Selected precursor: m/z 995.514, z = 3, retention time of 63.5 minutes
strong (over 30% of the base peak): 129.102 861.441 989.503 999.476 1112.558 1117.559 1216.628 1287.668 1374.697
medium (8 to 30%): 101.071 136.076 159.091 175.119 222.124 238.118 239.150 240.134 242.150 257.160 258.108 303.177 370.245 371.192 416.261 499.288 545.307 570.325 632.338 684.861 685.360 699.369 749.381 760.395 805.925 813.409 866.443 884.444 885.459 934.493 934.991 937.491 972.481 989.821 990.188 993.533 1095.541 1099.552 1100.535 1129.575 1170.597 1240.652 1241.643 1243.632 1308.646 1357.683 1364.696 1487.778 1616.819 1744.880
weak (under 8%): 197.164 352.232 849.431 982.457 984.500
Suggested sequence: KQLEAENADLKQELSAVQQTQSELQR, high
PTMs: none | Elemental formula: C124H210N38O47 | Intensity explained: 79% | Cleavages seen: 24 of 25 | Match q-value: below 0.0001 | Source protein: Aluminum tubes, isoform G (alt, Q960Y8) | Location: 508-533 | Organism: Drosophila melanogaster | Precursor neutral mass: 2983.520 Da | Stretches of unproven order: K1-Q2
Explained peaks: 101.071: imm(Q); 175.119: y1; 239.150: b2-18; 240.134: b2-17; 242.150: QL internal; 257.160: b2; 258.108: QE internal; 303.177: y2; 352.232: b3-18; 370.245: b3; 371.192: QLE internal; 416.261: y3; 499.288: b4; 545.307: y4; 570.325: b5; 632.338: y5; 684.861: b12(2+); 685.360: b12(2+) 13C; 699.369: b6; 749.381: b13(2+); 760.395: y6; 805.925: b14(2+); 813.409: b7; 849.431: b15(2+); 861.441: y7; 866.443: b8-18; 884.444: b8; 934.493: b17(2+); 934.991: b17(2+) 13C; 972.481: y8-17; 982.457: b9-17; 989.503: y8; 993.533: y17(2+); 999.476: b9; 1095.541: b10-17; 1099.552: y9-18; 1100.535: y9-17; 1112.558: b10; 1117.559: y9; 1216.628: y10; 1240.652: b11; 1243.632: y22(2+); 1287.668: y11; 1357.683: y12-17; 1364.696: y24(2+); 1374.697: y12; 1487.778: y13; 1616.819: y14; 1744.880: y15

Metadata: Derived from Drosophila melanogaster. For digestion, trypsin was used. Fragment spectra were generated by HCD and measured on Q Exactive.